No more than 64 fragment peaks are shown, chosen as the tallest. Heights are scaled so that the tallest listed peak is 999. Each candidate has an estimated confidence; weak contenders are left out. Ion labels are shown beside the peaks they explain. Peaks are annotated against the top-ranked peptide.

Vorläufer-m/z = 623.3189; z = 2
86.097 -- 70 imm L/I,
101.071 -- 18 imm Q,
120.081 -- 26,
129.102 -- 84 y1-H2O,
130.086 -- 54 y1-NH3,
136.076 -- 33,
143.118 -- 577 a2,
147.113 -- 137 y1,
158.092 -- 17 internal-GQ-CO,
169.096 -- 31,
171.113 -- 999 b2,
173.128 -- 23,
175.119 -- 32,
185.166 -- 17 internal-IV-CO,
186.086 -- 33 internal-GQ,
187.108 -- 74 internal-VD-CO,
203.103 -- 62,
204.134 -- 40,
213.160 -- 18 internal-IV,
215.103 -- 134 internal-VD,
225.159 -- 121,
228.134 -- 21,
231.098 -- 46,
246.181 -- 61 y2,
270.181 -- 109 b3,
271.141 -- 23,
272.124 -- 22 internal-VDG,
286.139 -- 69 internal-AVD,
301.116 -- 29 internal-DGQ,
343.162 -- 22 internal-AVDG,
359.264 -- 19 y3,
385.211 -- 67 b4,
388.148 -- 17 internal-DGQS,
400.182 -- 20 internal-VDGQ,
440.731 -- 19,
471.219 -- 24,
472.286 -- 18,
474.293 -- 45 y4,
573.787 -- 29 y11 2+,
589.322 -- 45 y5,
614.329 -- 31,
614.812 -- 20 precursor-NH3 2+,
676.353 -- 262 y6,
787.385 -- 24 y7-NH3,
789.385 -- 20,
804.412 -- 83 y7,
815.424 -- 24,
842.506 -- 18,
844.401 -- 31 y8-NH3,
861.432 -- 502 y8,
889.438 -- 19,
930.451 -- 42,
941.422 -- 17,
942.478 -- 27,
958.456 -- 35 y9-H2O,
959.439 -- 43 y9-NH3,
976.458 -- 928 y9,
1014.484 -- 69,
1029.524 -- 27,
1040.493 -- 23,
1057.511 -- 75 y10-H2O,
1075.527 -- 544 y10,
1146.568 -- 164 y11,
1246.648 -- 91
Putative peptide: VAVDGQSDS(fo)IVK
Conf.: probable
Lower-ranked matches: none
Modified residues: formylation on S9 | Chemical formula: C52H88N14O21 | Calculated mass: 1244.6248 Da | Error: -1.3 ppm

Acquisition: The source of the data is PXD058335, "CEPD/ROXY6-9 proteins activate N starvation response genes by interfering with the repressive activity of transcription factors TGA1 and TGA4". The sample analysed here came from Arabidopsis thaliana. Experimental condition: strain: Col-0; material: root; treatment: biotin 150 µM, 1 h; extract: streptavidin pull-down of biotinylated proteins. Proteins were subjected to digestion with trypsin. What were the spectra measured on? Q Exactive HF. The peak lists were processed by MaxQuant, which moves fragments of known charge to their 1+ m/z.